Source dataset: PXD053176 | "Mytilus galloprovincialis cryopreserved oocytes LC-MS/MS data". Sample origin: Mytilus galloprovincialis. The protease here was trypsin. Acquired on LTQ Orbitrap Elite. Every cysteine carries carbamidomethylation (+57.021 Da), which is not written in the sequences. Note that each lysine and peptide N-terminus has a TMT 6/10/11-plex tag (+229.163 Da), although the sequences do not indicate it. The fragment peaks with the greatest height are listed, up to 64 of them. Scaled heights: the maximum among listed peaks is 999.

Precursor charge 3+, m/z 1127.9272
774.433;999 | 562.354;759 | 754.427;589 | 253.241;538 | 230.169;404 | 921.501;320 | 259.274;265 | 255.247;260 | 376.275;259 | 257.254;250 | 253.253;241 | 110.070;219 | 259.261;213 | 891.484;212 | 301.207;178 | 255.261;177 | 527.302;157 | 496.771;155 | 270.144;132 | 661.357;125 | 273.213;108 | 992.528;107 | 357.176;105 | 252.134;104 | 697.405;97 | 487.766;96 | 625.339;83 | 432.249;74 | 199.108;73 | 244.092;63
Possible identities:
- APEIGGHTLSGACIEPTALNELFPDWK - high, 90%
Monoisotopic mass: 3380.7481 Da
Intensity explained: 71%
Bond coverage: 11 of 26
Source protein: Electron transfer flavoprotein-ubiquinone oxidoreductase (MGAL_10B066742, A0A8B6ECM9)
Order taken from the database: P2-E3, I4-G5, L9-G11, A12-L22, P24-D25
Assigned peaks: y4+ (774.433), y2+ (562.354), b6+ (754.427), cleaved tag (230.169), y5+ (921.501), y1+ (376.275), Imm-H (110.070), b7+ (891.484), b1+ (301.207), b3+ (527.302), b8++ (496.771), internal PTA (270.144), a1+ (273.213), b8+ (992.528), internal LNE (357.176), internal PTA-H2O (252.134), b5+ (697.405), b8-H2O++ (487.766), b11++ (625.339), internal PT (199.108), internal NE (244.092)